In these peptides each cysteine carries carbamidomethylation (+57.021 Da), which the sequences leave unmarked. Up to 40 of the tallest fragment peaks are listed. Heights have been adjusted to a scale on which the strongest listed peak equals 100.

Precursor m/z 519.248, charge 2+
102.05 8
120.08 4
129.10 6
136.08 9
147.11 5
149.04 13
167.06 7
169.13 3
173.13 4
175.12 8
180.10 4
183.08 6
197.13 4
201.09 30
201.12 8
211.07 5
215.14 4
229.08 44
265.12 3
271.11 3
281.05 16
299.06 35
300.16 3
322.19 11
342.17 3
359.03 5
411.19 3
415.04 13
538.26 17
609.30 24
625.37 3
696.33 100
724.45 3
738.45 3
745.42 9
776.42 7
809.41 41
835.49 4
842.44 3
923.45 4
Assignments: 102.05 is immonium E, 120.08 is immonium F, 173.13 is int IS-CO, 175.12 is y1, 201.09 is a2, 201.12 is int IS, 211.07 is b2-H2O, 229.08 is b2, 322.19 is y2, 342.17 is b3, 411.19 is b4-H2O, 538.26 is y4, 609.30 is y5, 696.33 is y6, 809.41 is y7
Best match: (ac)-GEISASEFR [more likely than not, 75%]; else another sequence or form [less likely, 25%]
Precursor neutral mass: 1036.481 Da

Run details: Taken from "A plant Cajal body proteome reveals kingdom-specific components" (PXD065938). Organism: Nicotiana benthamiana. Conditions of this sample: material: leaf nuclear fractions and isolated Cajal bodies; extract: fluorescence-activated sorted nuclei and particles, crosslink reversed; method: label-free, Orbitrap Exploris 480, top20 HCD; pooled peak list. Digestion: trypsin. The peak lists were processed by MaxQuant, which moves fragments of known charge to their 1+ m/z.